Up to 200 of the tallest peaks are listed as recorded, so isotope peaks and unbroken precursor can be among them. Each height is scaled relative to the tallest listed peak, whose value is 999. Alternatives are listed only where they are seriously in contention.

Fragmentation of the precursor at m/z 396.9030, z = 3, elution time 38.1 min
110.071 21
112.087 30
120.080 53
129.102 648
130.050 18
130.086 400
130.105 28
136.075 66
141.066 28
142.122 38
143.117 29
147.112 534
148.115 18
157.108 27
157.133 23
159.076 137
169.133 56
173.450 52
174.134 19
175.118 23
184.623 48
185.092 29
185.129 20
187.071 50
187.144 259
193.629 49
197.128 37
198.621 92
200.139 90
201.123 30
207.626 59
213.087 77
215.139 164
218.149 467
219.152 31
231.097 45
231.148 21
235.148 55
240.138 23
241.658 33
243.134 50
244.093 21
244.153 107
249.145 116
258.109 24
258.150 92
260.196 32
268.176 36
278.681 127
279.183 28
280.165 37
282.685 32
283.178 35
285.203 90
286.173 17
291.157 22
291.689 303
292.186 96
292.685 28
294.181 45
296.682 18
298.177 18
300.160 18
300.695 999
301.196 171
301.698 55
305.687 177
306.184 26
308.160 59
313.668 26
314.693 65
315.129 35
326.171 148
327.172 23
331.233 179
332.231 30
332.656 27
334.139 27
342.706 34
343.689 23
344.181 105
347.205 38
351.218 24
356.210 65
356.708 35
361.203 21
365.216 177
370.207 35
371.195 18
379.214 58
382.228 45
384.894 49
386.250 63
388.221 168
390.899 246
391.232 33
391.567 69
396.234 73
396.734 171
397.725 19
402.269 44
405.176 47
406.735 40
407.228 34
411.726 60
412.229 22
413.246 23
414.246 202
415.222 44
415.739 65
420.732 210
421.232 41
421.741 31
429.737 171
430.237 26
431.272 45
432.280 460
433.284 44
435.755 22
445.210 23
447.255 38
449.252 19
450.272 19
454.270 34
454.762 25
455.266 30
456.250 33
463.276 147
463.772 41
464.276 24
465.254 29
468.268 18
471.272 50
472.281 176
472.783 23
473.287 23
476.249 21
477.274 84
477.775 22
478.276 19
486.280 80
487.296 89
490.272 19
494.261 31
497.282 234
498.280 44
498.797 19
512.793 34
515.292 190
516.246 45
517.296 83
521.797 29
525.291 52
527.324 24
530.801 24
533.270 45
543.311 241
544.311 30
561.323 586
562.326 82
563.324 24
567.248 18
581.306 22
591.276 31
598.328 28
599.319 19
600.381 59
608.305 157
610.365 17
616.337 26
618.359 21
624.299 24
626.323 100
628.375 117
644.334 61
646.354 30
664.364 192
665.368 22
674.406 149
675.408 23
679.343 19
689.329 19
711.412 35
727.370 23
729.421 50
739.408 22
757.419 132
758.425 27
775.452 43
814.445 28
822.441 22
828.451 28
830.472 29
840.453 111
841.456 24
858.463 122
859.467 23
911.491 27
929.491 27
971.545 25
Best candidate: RKETLETLAK (confidence 99%)
Chemical formula: C51H93N15O17
Precursor error: -0.2 ppm
Matched intensity: 55%
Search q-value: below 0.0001
Order not fixed by the main ion series: R1-K2
Assigned peaks:
147.112 → y1
218.149 → y2
331.233 → y3
432.280 → y4
561.323 → y5
674.406 → y6
775.452 → y7
285.203 → b2
414.246 → b3
207.626 → b3(2+)
515.292 → b4
258.150 → b4(2+)
628.375 → b5
314.693 → b5(2+)
757.419 → b6
379.214 → b6(2+)
858.463 → b7
429.737 → b7(2+)
971.545 → b8
486.280 → b8(2+)
521.797 → b9(2+)
129.102 → y1-18
130.086 → y1-17
200.139 → y2-18
201.123 → y2-17
543.311 → y5-18
268.176 → b2-17
198.621 → b3-18(2+)
497.282 → b4-18
249.145 → b4-18(2+)
610.365 → b5-18
305.687 → b5-18(2+)
739.408 → b6-18
370.207 → b6-18(2+)
840.453 → b7-18
420.732 → b7-18(2+)
477.274 → b8-18(2+)
512.793 → b9-18(2+)
386.250 → a3
487.296 → a4
600.381 → a5
729.421 → a6
830.472 → a7
390.899 → parent-18(3+)
157.133 → internal-LA-28
185.129 → internal-LA
187.144 → internal-TL-28
197.128 → internal-TL-18
213.087 → internal-ET-18
215.139 → internal-TL
231.097 → internal-ET
243.134 → internal-LE
286.173 → internal-TLA
326.171 → internal-ETL-18
344.181 → internal-ETL
112.087 → immonium R-17
130.105 → y1-18+i
148.115 → y1+i
219.152 → y2+i
327.172 → internal-ETL-18+i
391.232 → parent-18(3+)+i
421.232 → b7-18(2+)+i
430.237 → b7(2+)+i
433.284 → y4+i
477.775 → b8-18(2+)+i
478.276 → b8-18(2+)+2i
544.311 → y5-18+i
562.326 → y5+i
563.324 → y5+2i
675.408 → y6+i
758.425 → b6+i
841.456 → b7-18+i
859.467 → b7+i
Apparently also in the isolation window: DANEAFK [z=2] - b2 187.071, y2 294.181, y3 365.216, y4 494.261, y5 608.305, y6 679.343

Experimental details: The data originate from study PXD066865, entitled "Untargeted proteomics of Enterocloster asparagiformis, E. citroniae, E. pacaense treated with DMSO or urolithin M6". The proteins had been digested by trypsin. Tandem mass spectra were obtained on Orbitrap Fusion.